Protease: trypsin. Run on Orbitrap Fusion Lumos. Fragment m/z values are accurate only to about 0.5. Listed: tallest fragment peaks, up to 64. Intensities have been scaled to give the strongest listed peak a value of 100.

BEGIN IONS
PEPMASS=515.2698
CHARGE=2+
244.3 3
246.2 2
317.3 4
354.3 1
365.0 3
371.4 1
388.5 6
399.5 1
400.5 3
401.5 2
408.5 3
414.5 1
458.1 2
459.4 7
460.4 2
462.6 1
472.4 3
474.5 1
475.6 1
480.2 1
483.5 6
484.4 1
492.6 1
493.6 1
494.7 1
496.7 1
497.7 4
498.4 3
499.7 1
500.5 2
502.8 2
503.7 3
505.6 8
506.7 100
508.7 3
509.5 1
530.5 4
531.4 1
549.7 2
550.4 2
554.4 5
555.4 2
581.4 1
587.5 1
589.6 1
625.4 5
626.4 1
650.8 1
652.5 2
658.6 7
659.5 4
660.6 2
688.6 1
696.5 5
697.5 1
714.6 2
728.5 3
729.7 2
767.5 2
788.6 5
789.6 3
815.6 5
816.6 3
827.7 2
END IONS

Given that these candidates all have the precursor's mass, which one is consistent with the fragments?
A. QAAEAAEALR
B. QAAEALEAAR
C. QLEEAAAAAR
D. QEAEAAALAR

C: QLEEAAAAAR. Ion types: b and y; matched: 1 for A, 3 for B, 9 for C and 2 for D.

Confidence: 99%
Peak assignments: 317.3 is y3, 388.5 is y4, 459.4 is y5, 460.4 is y5 13C, 472.4 is a4, 483.5 is b4-NH3, 484.4 is b4-NH3 13C, 506.7 is precursor-H2O^2, 530.5 is y6, 531.4 is y6 13C, 554.4 is b5-NH3, 555.4 is b5-NH3 13C, 625.4 is b6-NH3, 626.4 is b6-NH3 13C, 696.5 is b7-NH3, 697.5 is b7-NH3 13C, 788.6 is y8